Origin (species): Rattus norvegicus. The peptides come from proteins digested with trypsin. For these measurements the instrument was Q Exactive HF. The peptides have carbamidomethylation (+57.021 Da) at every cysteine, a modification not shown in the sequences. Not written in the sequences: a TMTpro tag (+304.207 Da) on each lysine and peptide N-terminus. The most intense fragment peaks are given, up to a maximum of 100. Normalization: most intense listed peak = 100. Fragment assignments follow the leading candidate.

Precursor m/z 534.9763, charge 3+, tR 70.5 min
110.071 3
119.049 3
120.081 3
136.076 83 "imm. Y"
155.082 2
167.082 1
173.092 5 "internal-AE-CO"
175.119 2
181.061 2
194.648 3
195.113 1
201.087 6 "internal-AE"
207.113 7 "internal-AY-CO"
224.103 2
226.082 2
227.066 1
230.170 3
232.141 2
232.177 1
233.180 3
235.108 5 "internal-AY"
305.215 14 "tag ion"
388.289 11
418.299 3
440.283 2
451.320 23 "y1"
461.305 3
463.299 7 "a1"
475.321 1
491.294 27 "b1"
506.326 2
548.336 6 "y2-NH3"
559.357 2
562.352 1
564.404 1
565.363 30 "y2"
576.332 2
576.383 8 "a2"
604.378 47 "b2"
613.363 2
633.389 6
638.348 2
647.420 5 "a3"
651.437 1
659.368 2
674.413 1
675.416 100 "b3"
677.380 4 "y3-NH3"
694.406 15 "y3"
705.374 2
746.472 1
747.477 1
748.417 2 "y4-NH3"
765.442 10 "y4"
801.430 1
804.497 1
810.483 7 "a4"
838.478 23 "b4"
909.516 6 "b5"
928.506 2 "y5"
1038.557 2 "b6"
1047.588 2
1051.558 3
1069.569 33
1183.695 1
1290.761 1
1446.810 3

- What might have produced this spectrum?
  WLAYAENK, very high

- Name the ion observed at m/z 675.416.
  You are looking at b3 at m/z 675.416, which corresponds to the first 3 residues (WLA), charge 1+.